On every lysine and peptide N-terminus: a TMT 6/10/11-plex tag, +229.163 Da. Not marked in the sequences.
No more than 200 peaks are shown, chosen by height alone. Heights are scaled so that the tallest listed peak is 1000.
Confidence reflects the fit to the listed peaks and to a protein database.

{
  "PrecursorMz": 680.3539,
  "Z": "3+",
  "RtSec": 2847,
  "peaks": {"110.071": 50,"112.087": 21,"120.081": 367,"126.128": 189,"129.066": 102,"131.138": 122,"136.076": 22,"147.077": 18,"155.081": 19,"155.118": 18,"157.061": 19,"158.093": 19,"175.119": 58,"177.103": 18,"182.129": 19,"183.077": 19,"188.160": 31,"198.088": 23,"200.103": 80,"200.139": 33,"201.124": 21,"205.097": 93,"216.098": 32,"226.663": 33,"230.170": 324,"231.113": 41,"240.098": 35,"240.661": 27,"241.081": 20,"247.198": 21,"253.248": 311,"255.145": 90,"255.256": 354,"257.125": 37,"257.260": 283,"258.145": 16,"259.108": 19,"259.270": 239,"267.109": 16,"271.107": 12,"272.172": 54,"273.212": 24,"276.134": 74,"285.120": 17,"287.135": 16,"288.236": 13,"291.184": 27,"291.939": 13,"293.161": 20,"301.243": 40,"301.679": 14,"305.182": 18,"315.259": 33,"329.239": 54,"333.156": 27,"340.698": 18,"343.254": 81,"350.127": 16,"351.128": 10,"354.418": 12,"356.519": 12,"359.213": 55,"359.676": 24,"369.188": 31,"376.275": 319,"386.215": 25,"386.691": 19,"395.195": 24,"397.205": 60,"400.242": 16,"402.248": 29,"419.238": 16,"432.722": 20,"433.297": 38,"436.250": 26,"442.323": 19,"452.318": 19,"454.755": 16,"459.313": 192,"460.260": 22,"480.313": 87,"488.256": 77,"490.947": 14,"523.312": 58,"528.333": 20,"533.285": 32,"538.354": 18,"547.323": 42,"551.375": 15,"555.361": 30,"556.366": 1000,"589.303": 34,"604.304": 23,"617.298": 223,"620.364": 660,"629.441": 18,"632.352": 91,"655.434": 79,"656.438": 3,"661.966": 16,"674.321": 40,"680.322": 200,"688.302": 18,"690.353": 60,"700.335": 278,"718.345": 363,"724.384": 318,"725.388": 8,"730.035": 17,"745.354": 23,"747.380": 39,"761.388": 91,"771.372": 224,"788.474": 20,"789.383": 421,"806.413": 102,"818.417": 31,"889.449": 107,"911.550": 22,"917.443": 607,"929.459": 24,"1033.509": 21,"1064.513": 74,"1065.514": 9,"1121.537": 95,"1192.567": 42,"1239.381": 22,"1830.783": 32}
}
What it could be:
#1 EEETAQFGAQVPM(+15.99)K: very strong
PTMs: oxidation on M13
Elemental formula: C83[13C]8H145N19[15N]2O29S
Calculated monoisotopic mass: 2038.0447 Da
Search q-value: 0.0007
Protein: Glucose and ribitol dehydrogenase (KIW84_064039, A0A9D5A5M3)
Neutral mass: 2038.040 Da
Order not fixed by the main ion series: Q10-V11
What each peak is: 556.37 is y3-64; 620.36 is y3; 917.44 is b6; 789.38 is b5; 120.08 is F immonium; 718.35 is b4; 230.17 is tag ion; 376.28 is y1; 700.34 is b4-18; 771.37 is b5-18; 617.30 is b3; 459.31 is y2-64; 126.13 is tag reporter; 131.14 is tag reporter; 889.45 is a6; 129.07 is GA internal; 1121.54 is b8; 205.10 is FG internal; 761.39 is a5; 200.10 is AQ internal; 655.43 is y4-64; 488.26 is b2; 1064.51 is b7; 276.13 is QF internal; 690.35 is a4; 523.31 is y2; 359.21 is b1; 1192.57 is b9; 257.13 is GAQ internal; 589.30 is a3; 333.16 is QFG internal; 911.55 is y7-64; 460.26 is a2; 177.10 is FG-28 internal; 1065.51 is b7 isotope; 656.44 is y4-64 isotope

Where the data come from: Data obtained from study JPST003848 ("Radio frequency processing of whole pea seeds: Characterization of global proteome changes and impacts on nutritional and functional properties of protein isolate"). Sample species: Lathyrus oleraceus subsp. oleraceus. Digestion was done with trypsin. The mass spectrometer used for acquisition was Q Exactive.